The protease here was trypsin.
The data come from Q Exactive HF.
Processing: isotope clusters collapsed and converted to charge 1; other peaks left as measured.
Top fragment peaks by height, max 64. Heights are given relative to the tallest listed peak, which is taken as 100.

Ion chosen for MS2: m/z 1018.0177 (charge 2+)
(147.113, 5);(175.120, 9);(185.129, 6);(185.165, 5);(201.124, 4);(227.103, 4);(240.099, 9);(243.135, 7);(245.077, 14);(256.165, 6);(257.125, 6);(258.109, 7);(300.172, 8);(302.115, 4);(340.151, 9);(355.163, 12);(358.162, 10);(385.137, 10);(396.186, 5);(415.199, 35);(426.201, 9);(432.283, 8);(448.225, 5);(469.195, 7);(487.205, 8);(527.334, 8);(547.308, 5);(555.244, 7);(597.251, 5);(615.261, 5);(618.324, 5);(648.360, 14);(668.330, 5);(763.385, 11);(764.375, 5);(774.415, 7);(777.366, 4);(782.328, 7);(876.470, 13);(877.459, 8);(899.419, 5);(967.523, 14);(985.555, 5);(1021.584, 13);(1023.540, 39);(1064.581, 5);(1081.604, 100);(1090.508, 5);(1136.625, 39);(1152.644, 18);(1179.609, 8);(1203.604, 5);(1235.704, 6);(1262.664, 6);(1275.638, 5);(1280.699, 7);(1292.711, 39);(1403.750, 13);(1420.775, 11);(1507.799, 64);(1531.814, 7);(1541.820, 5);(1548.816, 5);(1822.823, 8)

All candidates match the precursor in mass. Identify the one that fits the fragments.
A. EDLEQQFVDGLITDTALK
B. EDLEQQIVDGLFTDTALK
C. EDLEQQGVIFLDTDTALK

It's C: EDLEQQGVIFLDTDTALK.

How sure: 0.99
Interpreted peaks:
147.113 y1
432.283 y4
547.308 y5
648.360 y6
763.385 y7
876.470 y8
1023.540 y9
1136.625 y10
1235.704 y11
1292.711 y12
1420.775 y13
245.077 b2
358.162 b3
487.205 b4
615.261 b5
899.419 b8
1403.750 y13-NH3
1531.814 y14-NH3
340.151 b3-H2O
469.195 b4-H2O
597.251 b5-H2O
782.328 b7-H2O